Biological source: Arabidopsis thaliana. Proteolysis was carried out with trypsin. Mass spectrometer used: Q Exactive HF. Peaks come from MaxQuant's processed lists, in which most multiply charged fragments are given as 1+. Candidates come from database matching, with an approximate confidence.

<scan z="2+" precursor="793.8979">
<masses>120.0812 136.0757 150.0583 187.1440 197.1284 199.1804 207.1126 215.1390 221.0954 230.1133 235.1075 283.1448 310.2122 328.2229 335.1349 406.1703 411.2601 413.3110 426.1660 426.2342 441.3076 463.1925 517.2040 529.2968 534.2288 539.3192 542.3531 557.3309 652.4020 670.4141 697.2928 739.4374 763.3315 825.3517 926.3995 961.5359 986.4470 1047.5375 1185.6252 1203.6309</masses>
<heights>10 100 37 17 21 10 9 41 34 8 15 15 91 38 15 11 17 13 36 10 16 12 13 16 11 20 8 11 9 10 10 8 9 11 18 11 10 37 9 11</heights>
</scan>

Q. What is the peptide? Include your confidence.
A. ITIITGASFGAGNYAM, probability 0.99

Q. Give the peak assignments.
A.
120.0812,imm F
136.0757,imm Y
150.0583,y1
187.1440,a2
197.1284,b2-H2O
207.1126,int. SF-CO
215.1390,b2
221.0954,y2
230.1133,int. TGA
235.1075,int. SF
310.2122,b3-H2O
328.2229,b3
335.1349,int. GNY
406.1703,int. AGNY
413.3110,a4
441.3076,b4
542.3531,b5
652.4020,b7-H2O
670.4141,b7
739.4374,b8-H2O
961.5359,b10
1185.6252,b13-H2O
1203.6309,b13

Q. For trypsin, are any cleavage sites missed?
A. No.